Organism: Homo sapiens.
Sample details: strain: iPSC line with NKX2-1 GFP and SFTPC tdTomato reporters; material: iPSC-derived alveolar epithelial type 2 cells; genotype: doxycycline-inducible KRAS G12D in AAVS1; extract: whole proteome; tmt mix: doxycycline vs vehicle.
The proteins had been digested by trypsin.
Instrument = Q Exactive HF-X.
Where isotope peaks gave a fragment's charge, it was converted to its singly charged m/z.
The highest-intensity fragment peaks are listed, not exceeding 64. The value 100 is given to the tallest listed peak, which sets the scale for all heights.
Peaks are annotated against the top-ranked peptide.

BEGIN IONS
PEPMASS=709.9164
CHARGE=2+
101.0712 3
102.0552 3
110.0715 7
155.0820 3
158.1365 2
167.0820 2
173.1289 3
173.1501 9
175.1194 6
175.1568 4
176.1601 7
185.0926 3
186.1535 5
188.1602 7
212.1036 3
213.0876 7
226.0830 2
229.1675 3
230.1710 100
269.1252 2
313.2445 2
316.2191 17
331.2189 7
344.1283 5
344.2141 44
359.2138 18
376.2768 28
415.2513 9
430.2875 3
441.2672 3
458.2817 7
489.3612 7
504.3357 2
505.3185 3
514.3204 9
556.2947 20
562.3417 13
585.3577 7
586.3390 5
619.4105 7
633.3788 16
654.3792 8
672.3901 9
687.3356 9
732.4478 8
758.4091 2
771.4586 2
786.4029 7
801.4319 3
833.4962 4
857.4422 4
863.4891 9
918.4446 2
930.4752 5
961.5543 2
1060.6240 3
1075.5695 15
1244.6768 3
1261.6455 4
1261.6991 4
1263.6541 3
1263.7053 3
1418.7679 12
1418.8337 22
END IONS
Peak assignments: Imm-Q 101.0712; Imm-E 102.0552; intact tag 230.1710; a1 331.2189; b1 359.2138; y1 376.2768; a2 430.2875; b2 458.2817; y2 489.3612; b3 586.3390; y4 732.4478; b5 801.4319; y5 833.4962; b6 930.4752; y6 961.5543; y7 1060.6240; prec 1418.8337
Match: (tmt)-EVQTNELK(tmt) (near certain, 99%)
Modifications: a TMT 6/10/11-plex tag on the N-terminus and a TMT 6/10/11-plex tag on K8 | Chemical formula: C56[13C]8H109N13[15N]2O20 | Monoisotopic mass: 1417.8182 Da | Share of listed intensity explained: 41% | Bonds covered: 7 of 7 | Protein match: Band 4.1-like protein 2 (EPB41L2, O43491) | Protein positions: 196-203 | Observed mass: 1417.818 Da